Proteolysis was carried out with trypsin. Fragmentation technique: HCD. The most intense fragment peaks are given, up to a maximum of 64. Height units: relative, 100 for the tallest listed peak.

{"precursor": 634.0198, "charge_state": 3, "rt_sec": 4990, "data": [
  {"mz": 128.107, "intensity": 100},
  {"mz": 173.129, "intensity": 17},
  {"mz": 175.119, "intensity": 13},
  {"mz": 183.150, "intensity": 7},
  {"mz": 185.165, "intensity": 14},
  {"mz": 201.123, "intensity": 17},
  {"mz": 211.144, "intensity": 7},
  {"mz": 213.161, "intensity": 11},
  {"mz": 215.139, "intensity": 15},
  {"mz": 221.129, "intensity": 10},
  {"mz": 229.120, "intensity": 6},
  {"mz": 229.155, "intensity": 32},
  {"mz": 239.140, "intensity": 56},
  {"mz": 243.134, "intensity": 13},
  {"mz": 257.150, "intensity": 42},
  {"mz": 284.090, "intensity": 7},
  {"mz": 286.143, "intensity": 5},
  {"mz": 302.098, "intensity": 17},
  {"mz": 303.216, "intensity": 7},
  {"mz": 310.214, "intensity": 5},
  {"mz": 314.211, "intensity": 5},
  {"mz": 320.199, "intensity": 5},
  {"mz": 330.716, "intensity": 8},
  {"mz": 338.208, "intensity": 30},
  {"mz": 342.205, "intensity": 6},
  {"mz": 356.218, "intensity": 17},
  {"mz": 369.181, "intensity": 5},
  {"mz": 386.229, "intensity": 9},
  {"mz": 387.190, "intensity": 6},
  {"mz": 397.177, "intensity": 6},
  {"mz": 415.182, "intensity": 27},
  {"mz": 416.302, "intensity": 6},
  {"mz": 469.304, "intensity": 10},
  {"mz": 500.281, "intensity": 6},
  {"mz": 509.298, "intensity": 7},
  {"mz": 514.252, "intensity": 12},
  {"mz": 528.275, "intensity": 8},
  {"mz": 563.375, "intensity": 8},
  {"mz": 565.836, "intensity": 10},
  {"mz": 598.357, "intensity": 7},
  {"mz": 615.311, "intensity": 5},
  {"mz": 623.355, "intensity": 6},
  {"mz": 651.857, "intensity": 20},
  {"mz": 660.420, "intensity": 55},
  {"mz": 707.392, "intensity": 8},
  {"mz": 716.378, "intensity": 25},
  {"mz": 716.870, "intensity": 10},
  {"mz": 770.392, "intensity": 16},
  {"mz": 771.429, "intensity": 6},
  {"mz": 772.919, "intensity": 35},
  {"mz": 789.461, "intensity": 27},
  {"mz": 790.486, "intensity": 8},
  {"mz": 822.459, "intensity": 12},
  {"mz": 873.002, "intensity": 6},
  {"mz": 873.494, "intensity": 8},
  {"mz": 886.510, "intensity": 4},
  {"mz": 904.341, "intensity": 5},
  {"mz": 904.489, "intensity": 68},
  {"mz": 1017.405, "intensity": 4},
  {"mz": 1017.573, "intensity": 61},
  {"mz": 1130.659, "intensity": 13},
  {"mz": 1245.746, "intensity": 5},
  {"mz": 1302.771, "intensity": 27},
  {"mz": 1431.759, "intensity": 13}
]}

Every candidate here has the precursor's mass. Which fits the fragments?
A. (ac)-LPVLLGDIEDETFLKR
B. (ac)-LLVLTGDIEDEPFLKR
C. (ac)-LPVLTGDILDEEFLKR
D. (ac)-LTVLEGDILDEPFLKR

Pick D, (ac)-LTVLEGDILDEPFLKR. For the b and y ions, the match counts are 4 for A, 8 for B, 4 for C and 22 for D.

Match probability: 0.99
Annotation: 128.11 = a1, 173.13 = int TV-CO, 175.12 = y1, 185.17 = int VL-CO, 201.12 = int TV, 213.16 = int VL, 215.14 = int LE-CO, 229.12 = int DI, 229.16 = a2, 239.14 = b2-H2O, 243.13 = int LE, 257.15 = b2, 284.09 = int EGD-H2O, 302.10 = int EGD, 303.22 = y2, 314.21 = int TVL, 330.72 = y5^2+, 338.21 = b3-H2O, 342.21 = int VLE, 356.22 = b3, 386.23 = y6-H2O^2+, 415.18 = int LEGD, 416.30 = y3, 469.30 = b4, 500.28 = y8-H2O^2+, 509.30 = y8^2+, 563.38 = y4, 565.84 = y9^2+, 623.36 = y10^2+, 651.86 = y11^2+, 660.42 = y5, 716.38 = y12^2+, 770.39 = b7, 772.92 = y13^2+, 789.46 = y6, 822.46 = y14^2+, 904.49 = y7, 1017.57 = y8, 1130.66 = y9, 1431.76 = y12